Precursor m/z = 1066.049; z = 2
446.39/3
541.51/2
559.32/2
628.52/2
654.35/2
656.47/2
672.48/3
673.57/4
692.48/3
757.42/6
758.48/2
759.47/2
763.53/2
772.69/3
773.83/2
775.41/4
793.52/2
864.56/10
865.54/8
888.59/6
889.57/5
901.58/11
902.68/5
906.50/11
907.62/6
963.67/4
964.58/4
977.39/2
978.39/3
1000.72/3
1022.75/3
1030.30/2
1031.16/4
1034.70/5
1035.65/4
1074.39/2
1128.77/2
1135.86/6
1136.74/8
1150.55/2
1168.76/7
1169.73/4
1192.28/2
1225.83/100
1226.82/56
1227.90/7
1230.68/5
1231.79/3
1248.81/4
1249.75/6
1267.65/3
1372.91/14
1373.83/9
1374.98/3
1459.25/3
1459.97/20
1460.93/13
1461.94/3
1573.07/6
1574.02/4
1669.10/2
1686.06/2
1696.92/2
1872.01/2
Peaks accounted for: 446.39 is y3+ | 673.57 is y5+ | 772.69 is y6+ | 901.58 is y7+ | 1000.72 is y8+ | 1128.77 is y10+ | 1225.83 is y11+ | 1372.91 is y12+ | 1459.97 is y13+ | 1573.07 is y14+ | 559.32 is b5+ | 672.48 is b6+ | 759.47 is b7+ | 906.50 is b8+ | 1230.68 is b12+ | 1686.06 is b16+ | 656.47 is y5-NH3+ | 541.51 is b5-H2O+ | 654.35 is b6-H2O+ | 888.59 is b8-H2O+ | 902.68 is y7+ iso1 | 907.62 is b8+ iso1 | 1226.82 is y11+ iso1 | 1231.79 is b12+ iso1 | 1373.83 is y12+ iso1 | 1460.93 is y13+ iso1 | 1574.02 is y14+ iso1
Peptide call: VQDSEISFPAGVEVQVLE(cam)K
Confidence: 0.65
Lower-ranked matches: VQDSEISFPAGVEVQVLEK(cam) [0.10]
The doubt is over which residue is modified.
Measured neutral mass: 2130.083 Da

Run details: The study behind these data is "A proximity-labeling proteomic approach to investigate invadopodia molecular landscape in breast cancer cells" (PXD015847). Material from Homo sapiens was analysed. Proteins were digested with trypsin. The experiment used LTQ Orbitrap Velos as its mass spectrometer. Fragment tolerance: 0.5 m/z.